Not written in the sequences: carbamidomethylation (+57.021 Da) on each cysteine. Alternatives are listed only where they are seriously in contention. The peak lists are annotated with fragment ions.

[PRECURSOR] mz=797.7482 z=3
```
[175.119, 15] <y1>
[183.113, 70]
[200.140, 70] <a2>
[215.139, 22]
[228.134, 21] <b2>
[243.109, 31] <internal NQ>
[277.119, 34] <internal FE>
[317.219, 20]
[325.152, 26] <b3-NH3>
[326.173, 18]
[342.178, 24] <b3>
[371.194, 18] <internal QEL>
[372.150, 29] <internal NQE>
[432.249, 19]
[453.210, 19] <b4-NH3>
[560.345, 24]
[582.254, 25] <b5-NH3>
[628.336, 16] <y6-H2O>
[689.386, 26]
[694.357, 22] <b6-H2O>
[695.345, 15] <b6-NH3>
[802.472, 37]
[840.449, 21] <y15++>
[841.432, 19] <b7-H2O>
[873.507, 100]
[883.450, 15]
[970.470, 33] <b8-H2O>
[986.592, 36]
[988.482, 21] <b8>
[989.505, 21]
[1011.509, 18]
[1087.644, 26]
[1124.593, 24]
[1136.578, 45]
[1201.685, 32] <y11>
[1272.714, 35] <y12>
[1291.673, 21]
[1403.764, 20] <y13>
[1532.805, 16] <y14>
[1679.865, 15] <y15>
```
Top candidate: QVNQELFEMALKVSQASLAQ[+0.9840]R (confidence 0.45) or QVNQELFEMALKVSQ[+0.9840]ASLAQR (confidence 0.40) or none of these (confidence 0.15)
The peaks do not settle the modification site.
Measured neutral mass: 2390.223 Da

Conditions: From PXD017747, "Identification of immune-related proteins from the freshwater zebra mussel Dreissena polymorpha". The sample material stems from Dreissena polymorpha. Proteins were subjected to digestion with trypsin. Mass spectrometer: Q Exactive HF.